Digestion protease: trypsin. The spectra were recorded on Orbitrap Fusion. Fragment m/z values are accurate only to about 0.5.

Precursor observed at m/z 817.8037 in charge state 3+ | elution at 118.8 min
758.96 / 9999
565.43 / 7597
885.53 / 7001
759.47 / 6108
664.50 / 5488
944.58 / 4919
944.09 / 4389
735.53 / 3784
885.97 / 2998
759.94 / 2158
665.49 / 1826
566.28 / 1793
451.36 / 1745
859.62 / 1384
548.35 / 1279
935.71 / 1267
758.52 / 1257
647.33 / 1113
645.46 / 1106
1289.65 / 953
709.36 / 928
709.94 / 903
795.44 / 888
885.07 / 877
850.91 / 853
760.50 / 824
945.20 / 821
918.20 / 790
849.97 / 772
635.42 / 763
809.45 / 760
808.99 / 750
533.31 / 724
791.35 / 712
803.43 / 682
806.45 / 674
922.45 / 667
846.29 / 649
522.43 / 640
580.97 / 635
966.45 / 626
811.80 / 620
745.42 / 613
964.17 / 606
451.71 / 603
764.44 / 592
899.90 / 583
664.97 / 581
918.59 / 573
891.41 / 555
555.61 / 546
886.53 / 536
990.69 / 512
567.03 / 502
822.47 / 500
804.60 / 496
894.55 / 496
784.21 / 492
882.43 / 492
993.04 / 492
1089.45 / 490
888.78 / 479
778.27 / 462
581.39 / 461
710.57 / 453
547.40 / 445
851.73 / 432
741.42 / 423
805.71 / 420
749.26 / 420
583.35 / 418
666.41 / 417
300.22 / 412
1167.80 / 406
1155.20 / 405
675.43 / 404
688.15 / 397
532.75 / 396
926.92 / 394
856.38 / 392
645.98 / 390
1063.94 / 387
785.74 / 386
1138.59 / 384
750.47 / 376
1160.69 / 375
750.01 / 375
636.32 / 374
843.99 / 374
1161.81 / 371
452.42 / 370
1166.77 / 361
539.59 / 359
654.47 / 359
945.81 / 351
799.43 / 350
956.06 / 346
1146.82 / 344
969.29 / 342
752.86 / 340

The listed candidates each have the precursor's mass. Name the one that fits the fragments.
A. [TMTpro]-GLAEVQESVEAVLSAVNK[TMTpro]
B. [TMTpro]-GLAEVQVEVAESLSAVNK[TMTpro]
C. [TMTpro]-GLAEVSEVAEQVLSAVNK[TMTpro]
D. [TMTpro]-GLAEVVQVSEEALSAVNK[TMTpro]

C; [TMTpro]-GLAEVSEVAEQVLSAVNK[TMTpro].

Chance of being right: 99%
Peak annotations: b12++ = 758.96, y2 = 565.43, b15-H2O++ = 885.53, y3 = 664.50, b16++ = 944.09, y4 = 735.53, y2 isotope = 566.28, y1 = 451.36, y2-NH3 = 548.35, y6 = 935.71, b10++ = 645.46, b10 = 1289.65, b11++ = 709.36, y6-NH3 = 918.59, b7 = 990.69, y5 = 822.47, y2-H2O = 547.40, b4 = 675.43, b9 = 1160.69